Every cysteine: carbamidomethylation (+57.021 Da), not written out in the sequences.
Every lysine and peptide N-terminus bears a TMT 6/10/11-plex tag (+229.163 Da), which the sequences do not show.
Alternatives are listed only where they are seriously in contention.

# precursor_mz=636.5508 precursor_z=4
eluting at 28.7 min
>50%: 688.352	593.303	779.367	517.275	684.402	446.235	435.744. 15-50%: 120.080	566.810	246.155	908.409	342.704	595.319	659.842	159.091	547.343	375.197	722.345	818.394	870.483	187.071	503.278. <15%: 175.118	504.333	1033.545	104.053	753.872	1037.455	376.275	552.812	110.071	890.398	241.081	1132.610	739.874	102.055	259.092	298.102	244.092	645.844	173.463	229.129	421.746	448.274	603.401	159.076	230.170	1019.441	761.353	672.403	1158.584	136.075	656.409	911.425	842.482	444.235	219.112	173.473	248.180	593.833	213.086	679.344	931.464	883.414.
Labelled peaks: 102.055 (imm. E); 104.053 (imm. M); 110.071 (imm. H); 120.080 (imm. F); 136.075 (imm. Y); 159.076 (internal GE-CO); 159.091 (imm. W); 175.118 (y(1)+); 187.071 (internal GE); 219.112 (internal FA); 229.129 (y(2)-NH3+); 230.170 (cleaved tag); 241.081 (internal EE-H2O); 244.092 (internal GEG); 246.155 (y(2)+); 259.092 (internal EE); 342.704 (b(4)++); 375.197 (y(3)+); 435.744 (b(5)++); 446.235 (y(4)+); 448.274 (b(2)+); 517.275 (b(6)++); 547.343 (b(3)+); 566.810 (b(7)++); 593.303 (y(5)+); 595.319 (b(8)++); 656.409 (a(4)+); 659.842 (b(9)++); 679.344 (b(10)-H2O++); 684.402 (b(4)+); 688.352 (b(10)++); 722.345 (y(6)+); 753.872 (b(11)++); 761.353 (y(7)-H2O+); 779.367 (y(7)+); 818.394 (b(12)++); 842.482 (a(5)+); 870.483 (b(5)+); 890.398 (y(8)-H2O+); 908.409 (y(8)+); 911.425 (b(14)++); 1019.441 (y(9)-H2O+); 1033.545 (b(6)+); 1037.455 (y(9)+); 1132.610 (b(7)+)
Top candidate: AFVHWYVGEGMEEGEFAEAR
Posterior probability: 99%
Modified residues: only the fixed ones
Theoretical neutral mass: 2542.1790 Da
Error: -1.9 ppm
Explained intensity: 88%
Cleavages seen: 18 of 19
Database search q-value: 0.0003
Order not fixed by the main ion series: A1-F2

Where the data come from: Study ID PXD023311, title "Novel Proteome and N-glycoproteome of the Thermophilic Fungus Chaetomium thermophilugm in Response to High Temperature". This one is from Thermochaetoides thermophila. Sample details: strain: CGMCC 3.17990; material: mycelium; medium: CCM medium; time: 3 days growth; temperature: 30, 50 and 55 °C mixed in one TMT set; fraction: 8. Proteolysis was carried out with trypsin. Precursors were fragmented using HCD; instrument: Q Exactive Plus.